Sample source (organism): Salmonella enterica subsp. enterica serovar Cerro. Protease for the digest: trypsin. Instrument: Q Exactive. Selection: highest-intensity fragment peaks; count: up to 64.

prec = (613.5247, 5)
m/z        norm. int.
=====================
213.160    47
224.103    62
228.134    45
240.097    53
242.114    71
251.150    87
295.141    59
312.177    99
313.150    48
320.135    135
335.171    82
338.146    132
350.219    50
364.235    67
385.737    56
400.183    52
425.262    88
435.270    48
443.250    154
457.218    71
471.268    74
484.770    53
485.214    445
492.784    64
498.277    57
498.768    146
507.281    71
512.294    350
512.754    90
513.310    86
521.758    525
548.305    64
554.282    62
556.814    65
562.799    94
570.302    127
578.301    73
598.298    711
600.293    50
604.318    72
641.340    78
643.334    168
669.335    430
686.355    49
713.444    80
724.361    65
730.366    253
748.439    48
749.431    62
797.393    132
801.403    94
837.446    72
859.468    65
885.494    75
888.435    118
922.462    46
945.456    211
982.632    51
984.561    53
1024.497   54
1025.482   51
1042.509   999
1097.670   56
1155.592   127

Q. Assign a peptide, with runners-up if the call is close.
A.
  HAEFLAQQDGVIHLLHVLPGSASMSLHR, probability 0.99

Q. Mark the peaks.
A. 213.16 int(VI), 224.10 int(PGS-H2O), 242.11 int(PGS), 251.15 int(IH), 312.18 y2, 313.15 int(PGSA), 320.14 b3-H2O, 335.17 b6++, 338.15 b3, 350.22 int(VIH), 364.24 int(IHL), 400.18 int(QDGV), 425.26 y3, 457.22 a4, 485.21 b4, 512.29 y4, 512.75 y10-H2O++, 521.76 y10++, 570.30 a5, 578.30 y11++, 598.30 b5, 641.34 a6, 643.33 y5, 669.34 b6, 730.37 y6, 797.39 b7, 801.40 y7, 888.44 y8, 945.46 y9, 1024.50 y10-H2O, 1025.48 y10-NH3, 1042.51 y10, 1155.59 y11

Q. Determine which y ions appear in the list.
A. y2, y3, y4, y5, y6, y7, y8, y9, y10 and y11.